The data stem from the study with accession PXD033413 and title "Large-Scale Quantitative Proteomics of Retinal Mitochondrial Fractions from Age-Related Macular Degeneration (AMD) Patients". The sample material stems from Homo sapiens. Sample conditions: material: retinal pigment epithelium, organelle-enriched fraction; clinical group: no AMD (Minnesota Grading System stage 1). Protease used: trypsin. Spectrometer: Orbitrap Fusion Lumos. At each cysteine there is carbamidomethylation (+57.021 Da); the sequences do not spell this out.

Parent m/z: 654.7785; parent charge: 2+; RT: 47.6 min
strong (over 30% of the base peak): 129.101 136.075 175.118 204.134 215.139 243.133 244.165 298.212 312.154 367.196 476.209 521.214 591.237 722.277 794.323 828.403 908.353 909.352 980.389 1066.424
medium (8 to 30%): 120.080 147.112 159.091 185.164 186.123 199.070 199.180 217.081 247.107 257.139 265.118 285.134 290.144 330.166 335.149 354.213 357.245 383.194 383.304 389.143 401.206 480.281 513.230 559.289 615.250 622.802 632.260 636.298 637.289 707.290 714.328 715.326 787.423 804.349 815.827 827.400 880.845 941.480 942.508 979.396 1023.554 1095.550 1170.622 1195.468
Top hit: IESAWMN(deam)GEDR
Estimated confidence: 99%
Modifications: deamidation on N7 | Molecular formula: C54H81N15O21S | Calculated monoisotopic mass: 1307.5452 Da | Precursor mass error: -2.1 ppm | Intensity explained: 38% | Bond coverage: 9 of 10 | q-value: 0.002 | Neutral mass: 1307.542 Da
Assigned peaks: y1 = 175.118, y2 = 290.144, y4 = 476.209, y5 = 591.237, y6 = 722.277, y7 = 908.353, y8 = 979.396, y9 = 1066.424, y10 = 1195.468, b2 = 243.133, b3 = 330.166, b4 = 401.206, b3-18 = 312.154, b4-18 = 383.194, a2 = 215.139, imm W = 159.091